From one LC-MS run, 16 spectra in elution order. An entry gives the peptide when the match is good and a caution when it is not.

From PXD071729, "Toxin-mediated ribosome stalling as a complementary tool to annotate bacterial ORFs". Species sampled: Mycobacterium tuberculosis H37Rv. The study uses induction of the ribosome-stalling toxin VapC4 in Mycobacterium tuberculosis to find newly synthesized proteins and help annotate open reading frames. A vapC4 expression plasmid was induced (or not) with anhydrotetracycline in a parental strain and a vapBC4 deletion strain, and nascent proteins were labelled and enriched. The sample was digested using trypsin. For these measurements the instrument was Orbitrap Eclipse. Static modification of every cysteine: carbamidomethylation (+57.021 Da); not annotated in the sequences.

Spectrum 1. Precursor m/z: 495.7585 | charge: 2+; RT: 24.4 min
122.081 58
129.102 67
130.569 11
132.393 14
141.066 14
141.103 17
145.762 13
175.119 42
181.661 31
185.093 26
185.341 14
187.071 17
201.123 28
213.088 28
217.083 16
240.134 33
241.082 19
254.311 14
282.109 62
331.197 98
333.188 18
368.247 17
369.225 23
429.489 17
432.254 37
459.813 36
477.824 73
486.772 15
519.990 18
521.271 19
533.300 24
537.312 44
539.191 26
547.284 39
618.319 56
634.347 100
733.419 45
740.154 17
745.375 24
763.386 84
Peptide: no peptide assigned
Measured neutral mass: 989.502 Da

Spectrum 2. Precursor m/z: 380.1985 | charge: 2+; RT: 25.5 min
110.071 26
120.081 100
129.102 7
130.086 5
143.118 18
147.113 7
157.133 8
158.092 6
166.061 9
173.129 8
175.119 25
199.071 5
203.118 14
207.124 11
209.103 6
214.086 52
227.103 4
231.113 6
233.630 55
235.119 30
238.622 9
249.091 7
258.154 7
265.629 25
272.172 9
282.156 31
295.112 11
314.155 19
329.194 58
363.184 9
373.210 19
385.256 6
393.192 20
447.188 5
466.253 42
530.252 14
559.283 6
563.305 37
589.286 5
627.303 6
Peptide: GLSEPEK (toss-up)
Measured neutral mass: 758.382 Da
Assigned peaks:
110.071 26 none
120.081 100 none
129.102 7 y1-H2O
130.086 5 y1-NH3
143.118 18 a2
147.113 7 y1
157.133 8 none
158.092 6 none
166.061 9 none
173.129 8 none
175.119 25 none
199.071 5 none
203.118 14 none
207.124 11 none
209.103 6 none
214.086 52 none
227.103 4 none
231.113 6 none
233.630 55 none
235.119 30 none
238.622 9 none
249.091 7 none
258.154 7 none
265.629 25 none
272.172 9 none
282.156 31 none
295.112 11 none
314.155 19 none
329.194 58 none
363.184 9 none
373.210 19 y3
385.256 6 none
393.192 20 none
447.188 5 none
466.253 42 none
530.252 14 none
559.283 6 none
563.305 37 none
589.286 5 y5
627.303 6 none

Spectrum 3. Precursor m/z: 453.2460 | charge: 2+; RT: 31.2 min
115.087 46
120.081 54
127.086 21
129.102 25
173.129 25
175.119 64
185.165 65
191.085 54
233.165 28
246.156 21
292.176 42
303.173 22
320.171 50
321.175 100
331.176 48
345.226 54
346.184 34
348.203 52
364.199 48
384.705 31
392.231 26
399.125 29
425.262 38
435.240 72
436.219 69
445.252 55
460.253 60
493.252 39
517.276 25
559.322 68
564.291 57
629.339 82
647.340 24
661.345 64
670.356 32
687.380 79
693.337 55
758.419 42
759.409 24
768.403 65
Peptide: VITM[Oxidation]VGGGR (likely)
Measured neutral mass: 904.477 Da
Assigned peaks:
115.087 46 none
120.081 54 none
127.086 21 none
129.102 25 none
173.129 25 none
175.119 64 y1
185.165 65 a2
191.085 54 none
233.165 28 none
246.156 21 none
292.176 42 none
303.173 22 none
320.171 50 none
321.175 100 none
331.176 48 none
345.226 54 none
346.184 34 y4
348.203 52 none
364.199 48 none
384.705 31 none
392.231 26 none
399.125 29 none
425.262 38 none
435.240 72 none
436.219 69 none
445.252 55 y5
460.253 60 none
493.252 39 none
517.276 25 none
559.322 68 none
564.291 57 none
629.339 82 y7-CH4SO
647.340 24 none
661.345 64 none
670.356 32 none
687.380 79 none
693.337 55 y7
758.419 42 none
759.409 24 none
768.403 65 none
Likely also present: M[Oxidation]AQVDVAR [z=2] - 246.156 is y2 | 345.226 is y3 | 460.253 is y4 | 559.322 is y5 | 687.380 is y6 | 758.419 is y7

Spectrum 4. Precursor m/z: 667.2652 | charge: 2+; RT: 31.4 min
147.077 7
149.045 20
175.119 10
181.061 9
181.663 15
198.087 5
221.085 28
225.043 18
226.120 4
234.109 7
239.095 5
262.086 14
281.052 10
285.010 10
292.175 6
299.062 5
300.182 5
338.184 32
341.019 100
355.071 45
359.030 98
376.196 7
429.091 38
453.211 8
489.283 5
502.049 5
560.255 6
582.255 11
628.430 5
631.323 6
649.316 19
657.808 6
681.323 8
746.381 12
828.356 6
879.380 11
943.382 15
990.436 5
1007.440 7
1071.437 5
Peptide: no confident match
Measured neutral mass: 1332.516 Da
Seems to contain ions of: NM[Oxidation]QDM[Oxidation]VEDYR [z=2] - 175.119 is y1 | 262.086 is b2 | 338.184 is y2 | 453.211 is y3 | 582.255 is y4 | 681.323 is y5 | 828.356 is y6 | 943.382 is y7 | 1071.437 is y8

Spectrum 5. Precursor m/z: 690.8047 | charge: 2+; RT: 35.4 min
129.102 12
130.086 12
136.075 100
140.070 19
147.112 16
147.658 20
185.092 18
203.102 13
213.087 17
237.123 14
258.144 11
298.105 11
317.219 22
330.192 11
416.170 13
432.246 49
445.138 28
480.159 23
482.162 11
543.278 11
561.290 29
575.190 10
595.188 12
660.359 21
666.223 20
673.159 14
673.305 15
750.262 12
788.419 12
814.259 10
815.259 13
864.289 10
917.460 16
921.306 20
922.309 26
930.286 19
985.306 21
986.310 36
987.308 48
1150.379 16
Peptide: YCTGYERFER (long shot)
Measured neutral mass: 1379.595 Da
Assigned peaks:
129.102 12 none
130.086 12 none
136.075 100 immonium Y
140.070 19 none
147.112 16 none
147.658 20 none
185.092 18 none
203.102 13 none
213.087 17 none
237.123 14 none
258.144 11 none
298.105 11 none
317.219 22 none
330.192 11 none
416.170 13 none
432.246 49 none
445.138 28 none
480.159 23 none
482.162 11 b4
543.278 11 none
561.290 29 none
575.190 10 none
595.188 12 none
660.359 21 none
666.223 20 none
673.159 14 none
673.305 15 none
750.262 12 none
788.419 12 none
814.259 10 none
815.259 13 none
864.289 10 none
917.460 16 none
921.306 20 none
922.309 26 none
930.286 19 none
985.306 21 none
986.310 36 none
987.308 48 none
1150.379 16 none

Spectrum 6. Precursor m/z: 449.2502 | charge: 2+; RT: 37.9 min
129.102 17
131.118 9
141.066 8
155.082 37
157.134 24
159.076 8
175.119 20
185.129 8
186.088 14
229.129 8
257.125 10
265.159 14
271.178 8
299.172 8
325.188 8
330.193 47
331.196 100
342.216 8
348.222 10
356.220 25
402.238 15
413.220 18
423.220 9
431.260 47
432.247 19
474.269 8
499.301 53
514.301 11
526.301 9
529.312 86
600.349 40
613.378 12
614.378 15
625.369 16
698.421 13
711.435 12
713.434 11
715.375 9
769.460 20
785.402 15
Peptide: unknown
Measured neutral mass: 896.486 Da
Seems to contain ions of: GGALAPGTVR [z=2] - 175.119 is y1 | 186.088 is b3 | 299.172 is b4 | 529.312 is y5 | 600.349 is y6 | 713.434 is y7

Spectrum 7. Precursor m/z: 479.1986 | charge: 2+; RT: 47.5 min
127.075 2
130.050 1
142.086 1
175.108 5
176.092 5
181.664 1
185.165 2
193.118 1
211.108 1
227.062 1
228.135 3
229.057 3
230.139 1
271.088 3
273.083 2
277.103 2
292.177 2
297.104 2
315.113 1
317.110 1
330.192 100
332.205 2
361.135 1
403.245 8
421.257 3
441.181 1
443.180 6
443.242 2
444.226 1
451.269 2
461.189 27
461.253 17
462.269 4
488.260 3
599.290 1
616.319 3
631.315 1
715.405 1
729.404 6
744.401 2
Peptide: none found
Measured neutral mass: 956.383 Da

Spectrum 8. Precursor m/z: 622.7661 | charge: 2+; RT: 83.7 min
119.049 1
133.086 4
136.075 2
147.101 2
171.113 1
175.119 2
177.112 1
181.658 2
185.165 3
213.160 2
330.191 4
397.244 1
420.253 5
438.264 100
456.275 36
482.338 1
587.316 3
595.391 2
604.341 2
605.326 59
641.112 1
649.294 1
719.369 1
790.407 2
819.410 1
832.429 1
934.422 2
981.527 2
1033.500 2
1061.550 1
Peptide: no peptide assigned
Measured neutral mass: 1243.518 Da

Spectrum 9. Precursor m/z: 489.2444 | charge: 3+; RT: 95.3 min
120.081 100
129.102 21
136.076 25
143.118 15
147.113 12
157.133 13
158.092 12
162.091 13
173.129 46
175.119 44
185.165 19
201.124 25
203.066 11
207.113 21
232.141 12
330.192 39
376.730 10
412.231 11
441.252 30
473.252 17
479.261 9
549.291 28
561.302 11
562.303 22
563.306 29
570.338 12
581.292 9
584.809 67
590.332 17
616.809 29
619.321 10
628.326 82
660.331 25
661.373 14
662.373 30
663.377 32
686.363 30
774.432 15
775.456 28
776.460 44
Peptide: no reliable match
Measured neutral mass: 1464.711 Da

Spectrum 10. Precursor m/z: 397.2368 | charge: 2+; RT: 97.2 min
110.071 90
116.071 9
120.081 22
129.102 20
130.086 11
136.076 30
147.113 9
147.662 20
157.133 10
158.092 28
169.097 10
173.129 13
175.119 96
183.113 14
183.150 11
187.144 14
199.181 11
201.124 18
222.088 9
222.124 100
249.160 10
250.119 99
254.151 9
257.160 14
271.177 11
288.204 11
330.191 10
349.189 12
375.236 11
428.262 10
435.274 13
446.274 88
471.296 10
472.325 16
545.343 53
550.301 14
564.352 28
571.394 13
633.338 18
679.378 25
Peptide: unidentified
Measured neutral mass: 792.459 Da

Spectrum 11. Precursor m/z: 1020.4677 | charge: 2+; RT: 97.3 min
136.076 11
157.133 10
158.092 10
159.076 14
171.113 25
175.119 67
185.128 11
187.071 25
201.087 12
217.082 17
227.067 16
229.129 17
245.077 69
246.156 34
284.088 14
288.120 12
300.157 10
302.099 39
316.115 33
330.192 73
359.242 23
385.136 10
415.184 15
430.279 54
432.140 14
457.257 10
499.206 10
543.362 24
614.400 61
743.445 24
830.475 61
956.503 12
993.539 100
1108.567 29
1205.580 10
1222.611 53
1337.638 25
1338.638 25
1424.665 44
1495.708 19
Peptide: no peptide assigned
Measured neutral mass: 2038.921 Da
Seems to contain ions of: LGEDEASDNDYSEALALAR [z=2] - 171.113 is b2 | 175.119 is y1 | 246.156 is y2 | 300.157 is b3 | 359.242 is y3 | 415.184 is b4 | 430.279 is y4 | 543.362 is y5 | 614.400 is y6 | 743.445 is y7 | 830.475 is y8 | 993.539 is y9 | 1108.567 is y10 | 1222.611 is y11 | 1337.638 is y12 | 1424.665 is y13 | 1495.708 is y14

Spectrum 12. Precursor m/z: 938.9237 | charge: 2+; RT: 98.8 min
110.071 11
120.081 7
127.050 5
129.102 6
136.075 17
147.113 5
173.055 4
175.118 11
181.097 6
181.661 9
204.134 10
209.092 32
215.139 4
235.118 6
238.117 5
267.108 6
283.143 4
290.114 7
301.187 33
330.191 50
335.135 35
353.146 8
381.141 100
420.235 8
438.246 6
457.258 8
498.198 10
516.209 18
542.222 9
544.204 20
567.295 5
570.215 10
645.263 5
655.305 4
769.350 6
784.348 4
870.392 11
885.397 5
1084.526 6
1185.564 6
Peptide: no confident match
Measured neutral mass: 1875.833 Da

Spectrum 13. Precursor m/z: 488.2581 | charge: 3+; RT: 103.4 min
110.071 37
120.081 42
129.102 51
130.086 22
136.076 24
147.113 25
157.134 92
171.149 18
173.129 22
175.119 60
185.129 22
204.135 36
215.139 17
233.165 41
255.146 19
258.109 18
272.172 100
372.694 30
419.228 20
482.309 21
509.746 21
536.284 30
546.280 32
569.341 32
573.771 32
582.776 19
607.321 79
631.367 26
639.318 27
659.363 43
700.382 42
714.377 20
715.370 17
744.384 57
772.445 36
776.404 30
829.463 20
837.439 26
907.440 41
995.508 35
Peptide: unknown
Measured neutral mass: 1461.752 Da
Seems to contain ions of: LADAVSAHMSPPLR [z=3] - 175.119 is y1 | 185.129 is b2 | 482.309 is y4 | 569.341 is y5 | 700.382 is y6 | 837.439 is y7 | 995.508 is y9

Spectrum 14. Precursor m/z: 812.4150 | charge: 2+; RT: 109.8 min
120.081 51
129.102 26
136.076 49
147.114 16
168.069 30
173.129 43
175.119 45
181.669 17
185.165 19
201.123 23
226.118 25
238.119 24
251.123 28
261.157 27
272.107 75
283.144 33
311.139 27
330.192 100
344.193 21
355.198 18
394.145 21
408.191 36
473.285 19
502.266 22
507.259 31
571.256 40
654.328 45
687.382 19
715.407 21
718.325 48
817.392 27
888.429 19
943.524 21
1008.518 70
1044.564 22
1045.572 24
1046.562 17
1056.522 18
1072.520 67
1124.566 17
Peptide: TVTDYTDILEGAGLR (very likely)
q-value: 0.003
Measured neutral mass: 1622.815 Da
Stretches of unproven order: T1-V2, T3-Y5, D7-I8, L9-E10, G11-L14
Assigned peaks:
120.081 51 none
129.102 26 none
136.076 49 immonium Y
147.114 16 none
168.069 30 none
173.129 43 a2
175.119 45 y1
181.669 17 none
185.165 19 none
201.123 23 b2
226.118 25 none
238.119 24 none
251.123 28 none
261.157 27 none
272.107 75 none
283.144 33 none
311.139 27 none
330.192 100 none
344.193 21 none
355.198 18 none
394.145 21 none
408.191 36 none
473.285 19 y5
502.266 22 none
507.259 31 none
571.256 40 none
654.328 45 none
687.382 19 none
715.407 21 y7
718.325 48 none
817.392 27 none
888.429 19 none
943.524 21 y9
1008.518 70 none
1044.564 22 y10
1045.572 24 y10 iso1
1046.562 17 none
1056.522 18 none
1072.520 67 none
1124.566 17 none

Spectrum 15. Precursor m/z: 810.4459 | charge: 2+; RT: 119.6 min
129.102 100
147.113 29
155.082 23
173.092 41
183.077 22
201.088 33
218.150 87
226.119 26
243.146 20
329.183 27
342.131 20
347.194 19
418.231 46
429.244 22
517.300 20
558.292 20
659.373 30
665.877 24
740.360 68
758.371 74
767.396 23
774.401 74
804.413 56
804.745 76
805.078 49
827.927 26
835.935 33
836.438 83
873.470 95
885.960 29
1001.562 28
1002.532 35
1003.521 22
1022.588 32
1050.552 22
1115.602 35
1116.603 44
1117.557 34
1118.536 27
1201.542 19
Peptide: unknown
Measured neutral mass: 1618.877 Da
Seems to contain ions of: EAEGGSKVPEDTLNKVDAAVAEAK [z=3] - 147.113 is y1 | 201.088 is b2 | 218.150 is y2 | 347.194 is y3 | 418.231 is y4 | 517.300 is y5 | 659.373 is y7 | 758.371 is b8 | 774.401 is y8 | 873.470 is y9 | 1001.562 is y10 | 1115.602 is y11

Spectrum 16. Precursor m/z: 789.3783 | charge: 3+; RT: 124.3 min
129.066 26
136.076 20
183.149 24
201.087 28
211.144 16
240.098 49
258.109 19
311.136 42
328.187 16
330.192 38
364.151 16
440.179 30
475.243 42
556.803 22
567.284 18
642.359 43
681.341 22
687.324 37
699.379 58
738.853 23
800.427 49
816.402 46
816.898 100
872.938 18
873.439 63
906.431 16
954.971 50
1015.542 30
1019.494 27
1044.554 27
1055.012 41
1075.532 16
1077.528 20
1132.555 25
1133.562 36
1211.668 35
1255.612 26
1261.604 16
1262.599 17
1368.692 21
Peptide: no peptide assigned
Measured neutral mass: 2365.113 Da